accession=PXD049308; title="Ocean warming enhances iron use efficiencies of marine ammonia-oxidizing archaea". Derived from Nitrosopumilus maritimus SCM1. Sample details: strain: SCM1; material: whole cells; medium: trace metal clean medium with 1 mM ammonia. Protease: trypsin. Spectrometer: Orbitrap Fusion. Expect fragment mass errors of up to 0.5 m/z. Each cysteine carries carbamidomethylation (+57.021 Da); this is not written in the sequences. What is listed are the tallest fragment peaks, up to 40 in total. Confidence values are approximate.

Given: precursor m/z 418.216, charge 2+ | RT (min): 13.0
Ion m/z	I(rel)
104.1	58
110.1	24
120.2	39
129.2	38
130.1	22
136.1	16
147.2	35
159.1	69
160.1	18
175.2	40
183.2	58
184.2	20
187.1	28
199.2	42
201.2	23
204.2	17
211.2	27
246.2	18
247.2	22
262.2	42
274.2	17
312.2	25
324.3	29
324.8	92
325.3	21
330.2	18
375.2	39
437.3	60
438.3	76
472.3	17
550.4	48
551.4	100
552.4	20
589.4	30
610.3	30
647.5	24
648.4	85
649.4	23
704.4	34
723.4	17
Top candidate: MDTLIDK
How sure: high
PTMs: none
Elemental formula: C35H62N8O13S
Monoisotopic mass: 834.4157 Da
Intensity explained: 18%
Cleavages seen: 5 of 6
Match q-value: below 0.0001
Protein: Uncharacterized protein (Nmar_0373, A9A570)
Location: 146-152
Organism: Nitrosopumilus maritimus
Observed mass: 834.417 Da
Fragment ions: 147.2 = y1; 262.2 = y2; 375.2 = y3; 589.4 = y5; 704.4 = y6; 247.2 = b2; 129.2 = y1-18; 330.2 = b3-18